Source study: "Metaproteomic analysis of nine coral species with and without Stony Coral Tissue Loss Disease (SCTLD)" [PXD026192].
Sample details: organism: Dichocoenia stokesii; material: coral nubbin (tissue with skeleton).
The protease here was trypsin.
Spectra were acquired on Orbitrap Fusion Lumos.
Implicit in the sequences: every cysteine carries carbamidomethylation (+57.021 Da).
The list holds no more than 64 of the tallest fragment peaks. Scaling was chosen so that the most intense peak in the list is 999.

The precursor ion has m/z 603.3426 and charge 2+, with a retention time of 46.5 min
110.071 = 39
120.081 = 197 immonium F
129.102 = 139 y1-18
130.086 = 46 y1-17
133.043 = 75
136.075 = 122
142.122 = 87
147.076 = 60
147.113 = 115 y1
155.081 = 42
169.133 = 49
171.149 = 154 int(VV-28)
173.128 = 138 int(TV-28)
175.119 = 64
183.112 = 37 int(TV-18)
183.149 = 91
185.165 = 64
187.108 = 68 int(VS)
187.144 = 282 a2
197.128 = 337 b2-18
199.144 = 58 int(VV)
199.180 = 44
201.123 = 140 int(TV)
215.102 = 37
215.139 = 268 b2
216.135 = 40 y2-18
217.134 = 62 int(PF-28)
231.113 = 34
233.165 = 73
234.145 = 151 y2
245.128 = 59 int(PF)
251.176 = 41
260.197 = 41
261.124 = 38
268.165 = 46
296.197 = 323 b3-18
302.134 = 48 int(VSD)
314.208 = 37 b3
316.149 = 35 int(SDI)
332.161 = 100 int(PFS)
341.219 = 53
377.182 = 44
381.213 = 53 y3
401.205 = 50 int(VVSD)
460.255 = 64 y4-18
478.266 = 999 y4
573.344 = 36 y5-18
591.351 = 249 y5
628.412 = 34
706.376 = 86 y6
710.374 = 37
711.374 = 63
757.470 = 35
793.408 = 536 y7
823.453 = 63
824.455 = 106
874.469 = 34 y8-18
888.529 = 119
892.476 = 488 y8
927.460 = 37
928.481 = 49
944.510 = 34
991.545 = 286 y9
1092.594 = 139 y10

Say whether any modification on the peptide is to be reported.
No modifications to list.

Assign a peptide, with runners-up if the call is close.
ITVVSDIPFSK - 99%

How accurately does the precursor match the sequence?
Error in ppm: +0.3 (calculated m/z 603.3424).

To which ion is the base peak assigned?
m/z 478.266 is assigned as y4, that is, the last 4 residues (PFSK), charge 1+.

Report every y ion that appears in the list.
y1, y2, y3, y4, y5, y6, y7, y8, y9 and y10.